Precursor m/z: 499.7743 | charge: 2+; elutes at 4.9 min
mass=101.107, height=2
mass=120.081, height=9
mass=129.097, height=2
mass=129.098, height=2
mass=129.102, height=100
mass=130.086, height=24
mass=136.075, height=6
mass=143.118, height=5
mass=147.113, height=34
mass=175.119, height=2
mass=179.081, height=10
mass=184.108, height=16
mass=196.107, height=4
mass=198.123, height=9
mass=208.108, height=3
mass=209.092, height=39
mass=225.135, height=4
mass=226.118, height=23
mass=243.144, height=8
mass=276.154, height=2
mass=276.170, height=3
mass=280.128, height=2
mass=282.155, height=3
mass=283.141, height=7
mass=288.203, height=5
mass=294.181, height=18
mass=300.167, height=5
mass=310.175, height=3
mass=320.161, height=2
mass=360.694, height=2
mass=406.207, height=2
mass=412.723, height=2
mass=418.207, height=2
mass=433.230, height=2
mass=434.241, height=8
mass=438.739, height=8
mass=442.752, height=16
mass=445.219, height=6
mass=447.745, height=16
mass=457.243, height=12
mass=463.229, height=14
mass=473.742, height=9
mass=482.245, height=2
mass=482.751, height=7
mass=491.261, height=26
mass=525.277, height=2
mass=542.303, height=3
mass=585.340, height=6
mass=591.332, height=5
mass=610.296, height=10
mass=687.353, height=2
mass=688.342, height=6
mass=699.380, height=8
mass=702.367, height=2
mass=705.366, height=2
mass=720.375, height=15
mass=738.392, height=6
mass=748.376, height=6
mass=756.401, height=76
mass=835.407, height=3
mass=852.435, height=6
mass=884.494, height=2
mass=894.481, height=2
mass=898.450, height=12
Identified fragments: {"147.113": "y1 +K", "294.181": "y2 +F", "457.243": "y3 +Y", "585.340": "y4 +K", "699.380": "y5 +N", "756.401": "y6 +G", "884.494": "y7 +K", "442.752": "y7++", "243.144": "b2 +NK", "300.167": "b3 +G", "542.303": "b5 +NK", "705.366": "b6 +Y", "852.435": "b7 +F", "129.102": "y1-H2O", "130.086": "y1-NH3", "276.170": "y2-H2O", "434.241": "y7-NH3++", "225.135": "b2-H2O", "226.118": "b2-NH3", "282.155": "b3-H2O", "283.141": "b3-NH3", "525.277": "b5-NH3", "687.353": "b6-H2O", "688.342": "b6-NH3", "835.407": "b7-NH3", "418.207": "b7-NH3++", "491.261": "precursor-NH3++", "406.207": "internal-NKY", "463.229": "internal-GNKY", "101.107": "imm K", "120.081": "imm F", "136.075": "imm Y"}
Peptide candidates:
1. NKGNKYFK 0.99
Calculated monoisotopic mass: 997.5345 Da | Precursor error: -0.5 ppm | Protein: Mitochondrial import receptor subunit TOM70 (TOMM70, O94826) | Location: 119-126 | Taxon: Homo sapiens | Stretches of unproven order: none

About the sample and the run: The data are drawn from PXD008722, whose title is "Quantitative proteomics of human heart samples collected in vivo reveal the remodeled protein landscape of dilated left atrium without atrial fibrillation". Sampled organism(s): Homo sapiens. Experimental condition: material: right atrium biopsy; clinical group: mitral valve regurgitation; fraction: 8. Digest: trypsin. Instrument = Q Exactive; fragmentation = HCD.